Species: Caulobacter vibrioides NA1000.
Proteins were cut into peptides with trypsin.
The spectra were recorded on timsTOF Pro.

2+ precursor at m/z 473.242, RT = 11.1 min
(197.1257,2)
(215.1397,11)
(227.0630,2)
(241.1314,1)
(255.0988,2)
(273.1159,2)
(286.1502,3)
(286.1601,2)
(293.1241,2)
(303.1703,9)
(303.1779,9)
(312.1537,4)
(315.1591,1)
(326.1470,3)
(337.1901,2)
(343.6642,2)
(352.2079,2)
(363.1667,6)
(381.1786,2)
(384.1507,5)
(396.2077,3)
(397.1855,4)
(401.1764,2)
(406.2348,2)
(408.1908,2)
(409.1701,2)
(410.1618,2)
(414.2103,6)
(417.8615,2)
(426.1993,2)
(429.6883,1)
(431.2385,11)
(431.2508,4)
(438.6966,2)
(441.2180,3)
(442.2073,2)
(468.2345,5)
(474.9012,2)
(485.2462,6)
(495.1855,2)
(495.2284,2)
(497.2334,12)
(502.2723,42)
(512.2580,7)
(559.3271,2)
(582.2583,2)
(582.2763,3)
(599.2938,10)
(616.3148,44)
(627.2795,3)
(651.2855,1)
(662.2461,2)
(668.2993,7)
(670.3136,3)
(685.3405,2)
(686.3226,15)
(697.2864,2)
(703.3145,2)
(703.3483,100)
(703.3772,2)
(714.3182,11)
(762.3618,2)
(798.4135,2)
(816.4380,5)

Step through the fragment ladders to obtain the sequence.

The precursor ion (m/z 473.242, charge 2+) has a neutral mass of 944.469 Da.

The y series goes from the C-terminus, and its starting value is water plus a proton (19.018):
y2 303.1779: +284.1601 = maybe Q + R; order not shown
y3 431.2385: +128.0606 = Q
y4 502.2723: +71.0338 = A
y5 616.3148: +114.0425 = N
y6 703.3483: +87.0335 = S
y7 816.4380: +113.0897 = L/I
Last y ion to whole peptide (MH+): 129.04 = E

What the steps support is ELSNAQ[284.1601]; they leave the rest open. L = Leu or Ile.

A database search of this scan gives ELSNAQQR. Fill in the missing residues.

284.1601 = QR (calculated 284.160)
The whole peptide comes to 944.468 Da, against 944.469 measured.

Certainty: confident
Fragment ions:
a2	215.1397
y2-17	286.1502
y2	303.1779
b3-18	312.1537
y6-17(2+)	343.6642
int(SNAQ)	401.1764
y3-17	414.2103
b4-18	426.1993
y3	431.2385
int(NAQQ)	442.2073
y4-17	485.2462
b5-18	497.2334
y4	502.2723
y5-17	599.2938
y5	616.3148
y6-18	685.3405
y6-17	686.3226
y6	703.3483
y7-18	798.4135
y7	816.4380